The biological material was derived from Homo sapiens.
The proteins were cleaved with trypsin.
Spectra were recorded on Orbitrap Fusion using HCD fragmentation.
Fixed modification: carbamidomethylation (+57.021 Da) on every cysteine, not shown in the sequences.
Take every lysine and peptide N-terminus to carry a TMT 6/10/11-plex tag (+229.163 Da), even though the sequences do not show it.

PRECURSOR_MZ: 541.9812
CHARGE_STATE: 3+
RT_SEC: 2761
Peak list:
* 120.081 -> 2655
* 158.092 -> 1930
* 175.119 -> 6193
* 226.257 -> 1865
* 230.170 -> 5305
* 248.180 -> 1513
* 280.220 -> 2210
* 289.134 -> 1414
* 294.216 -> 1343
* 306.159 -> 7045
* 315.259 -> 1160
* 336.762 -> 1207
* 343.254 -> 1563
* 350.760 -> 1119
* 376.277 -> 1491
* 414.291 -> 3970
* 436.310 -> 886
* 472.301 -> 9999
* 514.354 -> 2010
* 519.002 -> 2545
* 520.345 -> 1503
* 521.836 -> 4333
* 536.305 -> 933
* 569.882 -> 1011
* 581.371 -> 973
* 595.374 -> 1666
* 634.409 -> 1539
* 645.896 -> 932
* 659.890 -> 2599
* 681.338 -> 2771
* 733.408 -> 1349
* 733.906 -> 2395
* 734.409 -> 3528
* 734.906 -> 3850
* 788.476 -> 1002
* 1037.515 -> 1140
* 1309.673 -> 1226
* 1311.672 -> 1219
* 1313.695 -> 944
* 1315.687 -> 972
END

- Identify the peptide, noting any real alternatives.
  KLQDVFEMR (0.99)

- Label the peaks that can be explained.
  b4²⁺ (472.301), y2 (306.159), y1 (175.119), cleaved tag (230.170), b5²⁺ (521.836), y5 (681.338), F immonium (120.081), b7²⁺ (659.890), y1-NH3 (158.092), b6²⁺ (595.374), y2-NH3 (289.134), b1²⁺ (294.216), y8 (1037.515), b2²⁺ (350.760), p-NH3³⁺ (536.305)

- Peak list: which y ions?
  y1, y2, y5 and y8.

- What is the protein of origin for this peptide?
  Bromodomain-containing protein 4 (BRD4, O60885), residues 445 to 453; it is shared, with other genes numbering 1.

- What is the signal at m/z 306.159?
  Peak at m/z 306.159, assigned y2: the last 2 residues (MR), charge 1+.